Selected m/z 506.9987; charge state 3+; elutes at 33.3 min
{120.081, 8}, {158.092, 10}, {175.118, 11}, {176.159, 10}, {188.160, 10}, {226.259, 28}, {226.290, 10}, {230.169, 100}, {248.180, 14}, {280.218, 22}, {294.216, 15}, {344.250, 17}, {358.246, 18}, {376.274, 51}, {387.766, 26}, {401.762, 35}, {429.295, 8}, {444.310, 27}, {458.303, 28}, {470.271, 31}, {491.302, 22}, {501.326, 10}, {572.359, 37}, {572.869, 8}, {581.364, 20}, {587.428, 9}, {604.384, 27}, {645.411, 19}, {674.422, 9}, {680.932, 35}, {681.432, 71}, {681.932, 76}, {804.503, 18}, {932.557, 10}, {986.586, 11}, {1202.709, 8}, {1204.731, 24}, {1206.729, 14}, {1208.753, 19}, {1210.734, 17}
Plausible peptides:
#1 (tmt)-K(tmt)QSLLDK(tmt): 99%
Precursor mass error: -0.5 ppm | Explained intensity: 40% | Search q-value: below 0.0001 | Neutral mass: 1517.974 Da
Peak labels:
{120.081, 8} ?, {158.092, 10} ?, {175.118, 11} ?, {176.159, 10} ?, {188.160, 10} ?, {226.259, 28} ?, {226.290, 10} ?, {230.169, 100} whole tag, {248.180, 14} ?, {280.218, 22} ?, {294.216, 15} b1++, {344.250, 17} ?, {358.246, 18} b2++, {376.274, 51} y1, {387.766, 26} ?, {401.762, 35} b3++, {429.295, 8} ?, {444.310, 27} ?, {458.303, 28} b4++, {470.271, 31} ?, {491.302, 22} y2, {501.326, 10} precursor-NH3+++, {572.359, 37} b6++, {572.869, 8} ?, {581.364, 20} ?, {587.428, 9} b1, {604.384, 27} y3, {645.411, 19} ?, {674.422, 9} ?, {680.932, 35} ?, {681.432, 71} ?, {681.932, 76} ?, {804.503, 18} y5, {932.557, 10} y6, {986.586, 11} ?, {1202.709, 8} ?, {1204.731, 24} ?, {1206.729, 14} ?, {1208.753, 19} ?, {1210.734, 17} ?

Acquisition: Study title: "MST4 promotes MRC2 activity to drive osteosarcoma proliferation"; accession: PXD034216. Biological source: Homo sapiens. Recorded for this sample: strain: SaOS-2; material: osteosarcoma cells; tmt mix: MST4 overexpression and empty vector control, three replicates each. Proteins were cut into peptides with trypsin. Instrument used: Orbitrap Fusion. Fragmentation used: HCD.